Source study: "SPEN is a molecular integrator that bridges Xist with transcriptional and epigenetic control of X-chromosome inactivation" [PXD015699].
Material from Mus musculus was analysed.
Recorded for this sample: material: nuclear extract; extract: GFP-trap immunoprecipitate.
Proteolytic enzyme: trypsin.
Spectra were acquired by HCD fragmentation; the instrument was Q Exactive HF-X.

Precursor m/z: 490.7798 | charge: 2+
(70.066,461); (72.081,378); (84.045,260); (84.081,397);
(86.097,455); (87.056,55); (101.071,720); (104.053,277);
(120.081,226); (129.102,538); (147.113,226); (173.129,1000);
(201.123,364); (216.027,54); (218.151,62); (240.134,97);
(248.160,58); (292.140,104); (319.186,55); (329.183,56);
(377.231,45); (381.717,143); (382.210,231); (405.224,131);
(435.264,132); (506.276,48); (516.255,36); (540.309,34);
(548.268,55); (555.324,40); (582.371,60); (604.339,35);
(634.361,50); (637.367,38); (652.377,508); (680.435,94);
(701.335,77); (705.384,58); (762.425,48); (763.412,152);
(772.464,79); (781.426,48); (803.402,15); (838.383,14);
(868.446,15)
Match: SLQPGHLTK (confidence 98%)
Chemical formula: C43H73N13O13; Monoisotopic mass: 979.5451 Da; Precursor error: -0.0 ppm; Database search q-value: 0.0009; Neutral mass: 979.545 Da
Peak labels: y1 = 147.113 | y2 = 248.160 | y5 = 555.324 | y6 = 652.377 | b2 = 201.123 | b3 = 329.183 | y1-H2O = 129.102 | y6-H2O = 634.361 | y7-H2O = 762.425 | y7-NH3 = 763.412 | y7-H2O++ = 381.717 | y7-NH3++ = 382.210 | a2 = 173.129 | PGH internal = 292.140 | PGHL internal = 405.224 | immonium P = 70.066 | immonium Q-NH3 = 84.045 | immonium K-NH3 = 84.081 | immonium L/I = 86.097 | immonium Q = 101.071